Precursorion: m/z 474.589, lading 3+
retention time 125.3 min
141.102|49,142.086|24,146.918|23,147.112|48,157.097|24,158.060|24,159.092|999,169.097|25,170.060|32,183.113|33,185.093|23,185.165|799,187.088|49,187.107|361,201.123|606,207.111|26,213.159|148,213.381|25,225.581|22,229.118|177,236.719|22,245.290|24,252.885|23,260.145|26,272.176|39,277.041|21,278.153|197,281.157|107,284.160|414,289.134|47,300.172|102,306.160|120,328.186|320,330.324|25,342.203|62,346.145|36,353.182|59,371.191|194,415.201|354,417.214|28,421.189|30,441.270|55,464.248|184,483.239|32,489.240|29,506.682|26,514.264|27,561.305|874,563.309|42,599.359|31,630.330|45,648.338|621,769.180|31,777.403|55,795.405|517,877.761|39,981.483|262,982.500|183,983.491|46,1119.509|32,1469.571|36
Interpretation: VIDLWFSPK[Carboxymethyl]MK, more likely than not
Precursor neutral mass: 1420.745 Da
Fragment matches:
159.092 → immonium W
561.305 → y4
185.165 → a2
648.338 → y5
201.123 → int ID-28
795.405 → y6
284.160 → int PK[Carboxymethyl]
415.201 → int PK[Carboxymethyl]M
328.186 → b3
981.483 → y7
278.153 → y2
371.191 → int SPK[Carboxymethyl]
464.248 → y3
229.118 → int ID
213.159 → b2
281.157 → y4^2
300.172 → int LW
342.203 → int IDL
353.182 → int SPK[Carboxymethyl]-18
441.270 → b4
147.112 → y1
630.330 → y5-18
272.176 → int LW-28
421.189 → int WFS
260.145 → y2-18
157.097 → int SP-28
185.093 → int SP

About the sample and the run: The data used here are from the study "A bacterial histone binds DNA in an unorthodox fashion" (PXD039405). Sample conditions: organism: Bdellovibrio bacteriovorus; material: cells; extract: whole cell extract; method: Q Exactive, HCD, 120 min gradient. Digestion protease: trypsin. The technique used to fragment the peptides was HCD.